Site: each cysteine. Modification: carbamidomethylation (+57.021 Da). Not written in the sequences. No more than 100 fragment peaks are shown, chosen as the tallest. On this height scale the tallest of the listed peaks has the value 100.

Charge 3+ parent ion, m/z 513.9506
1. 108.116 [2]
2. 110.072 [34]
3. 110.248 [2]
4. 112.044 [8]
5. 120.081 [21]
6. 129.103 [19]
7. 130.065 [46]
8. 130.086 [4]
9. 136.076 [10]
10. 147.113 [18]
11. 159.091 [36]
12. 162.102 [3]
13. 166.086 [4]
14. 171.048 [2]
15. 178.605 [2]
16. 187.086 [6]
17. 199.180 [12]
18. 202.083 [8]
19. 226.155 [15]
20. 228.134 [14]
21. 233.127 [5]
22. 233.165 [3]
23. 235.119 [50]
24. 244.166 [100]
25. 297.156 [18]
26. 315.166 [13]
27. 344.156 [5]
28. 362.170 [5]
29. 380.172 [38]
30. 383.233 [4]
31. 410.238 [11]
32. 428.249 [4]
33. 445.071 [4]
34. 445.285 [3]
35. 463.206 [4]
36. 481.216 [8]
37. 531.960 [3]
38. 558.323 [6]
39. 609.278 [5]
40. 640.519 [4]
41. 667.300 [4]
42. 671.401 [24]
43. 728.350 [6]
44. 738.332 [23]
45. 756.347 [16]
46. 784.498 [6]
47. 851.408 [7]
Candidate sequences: {"HPYTWALLNSIPK": 0.99}
Mods: none
Precursor error: +3.5 ppm
Bonds covered: 5 of 12
Precursor neutral mass: 1538.830 Da
Peak labels:
* 147.113 = y1+
* 244.166 = y2+
* 558.323 = y5+
* 784.498 = y7+
* 235.119 = b2+
* 756.347 = b6+
* 129.103 = y1-H2O+
* 130.086 = y1-NH3+
* 226.155 = y2-H2O+
* 380.172 = b3-H2O+
* 481.216 = b4-H2O+
* 667.300 = b5-H2O+
* 738.332 = b6-H2O+
* 728.350 = a6+
* 202.083 = NS internal
* 228.134 = LN internal
* 297.156 = LNS-H2O internal
* 315.166 = LNS internal
* 362.170 = PYT internal
* 428.249 = LLNS internal
* 110.072 = H immonium
* 136.076 = Y immonium
* 159.091 = W immonium

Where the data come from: Comparative genomics of bovine digital dermatitis treponemes, human treponemes and a bovine gastrointestinal treponeme, supported by shotgun proteomics of the sequenced strains grown in routine culture. Proteomes were used to confirm expression of genes unique to bovine strains, such as the phosphate utilisation cluster and the mannuronic acid sugar pathway. Sample details: organism: Treponema pedis; material: cell pellet. Proteolysis: trypsin. Acquisition instrument: Q Exactive.